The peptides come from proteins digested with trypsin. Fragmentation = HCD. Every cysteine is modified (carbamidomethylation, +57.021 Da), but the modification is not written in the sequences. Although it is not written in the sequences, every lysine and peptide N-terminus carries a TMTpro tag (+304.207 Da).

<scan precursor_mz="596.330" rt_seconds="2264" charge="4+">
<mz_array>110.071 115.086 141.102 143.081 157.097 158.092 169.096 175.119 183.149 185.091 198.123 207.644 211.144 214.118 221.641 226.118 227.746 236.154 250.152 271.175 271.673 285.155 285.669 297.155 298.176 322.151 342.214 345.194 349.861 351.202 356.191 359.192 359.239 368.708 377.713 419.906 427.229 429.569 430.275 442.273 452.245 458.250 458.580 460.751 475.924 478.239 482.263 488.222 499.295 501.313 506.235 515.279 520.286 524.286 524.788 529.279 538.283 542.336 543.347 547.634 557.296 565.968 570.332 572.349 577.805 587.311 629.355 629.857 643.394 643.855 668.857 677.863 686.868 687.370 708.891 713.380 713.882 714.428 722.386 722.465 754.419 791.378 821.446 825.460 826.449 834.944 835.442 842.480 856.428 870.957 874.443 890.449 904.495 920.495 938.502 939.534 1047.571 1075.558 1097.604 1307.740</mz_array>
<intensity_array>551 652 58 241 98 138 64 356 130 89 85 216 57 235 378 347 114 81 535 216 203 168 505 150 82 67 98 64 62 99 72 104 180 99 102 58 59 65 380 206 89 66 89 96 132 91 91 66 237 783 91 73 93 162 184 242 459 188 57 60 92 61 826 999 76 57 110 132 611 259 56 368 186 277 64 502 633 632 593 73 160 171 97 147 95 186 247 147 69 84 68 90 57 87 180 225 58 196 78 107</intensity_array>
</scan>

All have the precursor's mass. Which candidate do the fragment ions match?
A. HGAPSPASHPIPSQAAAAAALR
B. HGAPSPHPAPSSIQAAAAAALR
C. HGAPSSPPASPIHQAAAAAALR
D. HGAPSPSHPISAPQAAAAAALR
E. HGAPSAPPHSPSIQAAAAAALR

Best fit: D
In terms of matched b and y ions, the counts are 17 for A, 17 for B, 19 for C, 27 for D and 18 for E.

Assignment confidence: 99%
What each peak is: y6+ = 572.35, b3+ = 570.33, y5+ = 501.31, int. AA-CO = 115.09, b12-H2O++ iso1 = 713.88, y8+ = 714.43, y7+ = 643.39, b12++ = 722.39, imm H = 110.07, b2++ = 250.15, b3++ = 285.67, b12-H2O++ = 713.38, b8++ = 538.28, y4+ = 430.28, b1++ = 221.64, b11-H2O++ = 677.86, y1+ = 175.12, int. PQ = 226.12, b11++ iso1 = 687.37, b14++ iso1 = 835.44, b8-H2O++ = 529.28, int. AA = 143.08, b2+ = 499.30, int. AAA = 214.12, y10+ = 939.53, y2-NH3+ = 271.18, b1+ = 442.27, b8+ = 1075.56, a3+ = 542.34, b11++ = 686.87, b14++ = 834.94, y3+ = 359.24, b7+ = 938.50, int. AAAA = 285.16, b5+ = 754.42, int. APQ = 297.16, y9-NH3+ = 825.46, y9+ = 842.48, y1-NH3+ = 158.09, int. PI-CO = 183.15, y14+ = 1307.74, b8+++ = 359.19, b5++ = 377.71, b5-H2O++ = 368.71, int. PS-CO = 157.10, y3-NH3+ = 342.21, b7-H2O++ = 460.75, int. PSPSH = 506.24, b11+++ iso1 = 458.58, int. PS = 185.09, b7-H2O+ = 920.50, int. PQ-CO = 198.12, int. PIS = 298.18, y12+ = 1097.60, b9-H2O++ = 577.81, int. PSH = 322.15, b11+++ = 458.25, int. AP = 169.10, a8+ = 1047.57, int. AP-CO = 141.10, int. PI = 211.14